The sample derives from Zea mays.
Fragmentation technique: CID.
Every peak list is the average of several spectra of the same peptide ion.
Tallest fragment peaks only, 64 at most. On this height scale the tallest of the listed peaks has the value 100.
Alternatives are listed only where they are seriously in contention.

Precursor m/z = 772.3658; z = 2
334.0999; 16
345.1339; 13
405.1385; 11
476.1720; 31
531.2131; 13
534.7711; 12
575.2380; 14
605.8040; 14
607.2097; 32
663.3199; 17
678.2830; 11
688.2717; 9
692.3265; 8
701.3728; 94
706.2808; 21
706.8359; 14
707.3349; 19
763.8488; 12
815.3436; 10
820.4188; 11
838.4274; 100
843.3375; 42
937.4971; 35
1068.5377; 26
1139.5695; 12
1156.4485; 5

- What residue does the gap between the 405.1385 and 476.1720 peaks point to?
  The difference is 71.0335, which corresponds to alanine (A), residue mass 71.0371.

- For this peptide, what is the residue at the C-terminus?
  Lysine, written K.

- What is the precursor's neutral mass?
  Neutral mass = 2 × (m/z − 1.00728) = 1542.717 Da.

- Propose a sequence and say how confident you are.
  {"MSDAAMVHPSEVAAK": 0.99}

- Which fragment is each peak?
  838.4274 (y(8)), 701.3728 (y(7)), 843.3375 (b(8)), 937.4971 (y(9)), 607.2097 (b(6)), 476.1720 (b(5)), 1068.5377 (y(10)), 706.2808 (b(7)), 707.3349 (y(14)++ isotope), 663.3199 (y(13)++), 334.0999 (b(3)), 605.8040 (y(12)++), 706.8359 (y(14)++), 345.1339 (int(SDAA)), 1139.5695 (y(11)), 763.8488 (precursor-NH3++), 534.7711 (y(10)++), 678.2830 (a(7)), 405.1385 (b(4)), 820.4188 (y(8)-H2O), 815.3436 (a(8)), 688.2717 (b(7)-H2O), 1156.4485 (b(11))

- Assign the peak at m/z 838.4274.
  Ion: y(8). m/z: 838.4274. Corresponds to the last 8 residues (HPSEVAAK), charge 1+.

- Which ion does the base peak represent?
  Identity of m/z 838.4274: y(8) - the last 8 residues (HPSEVAAK), charge 1+.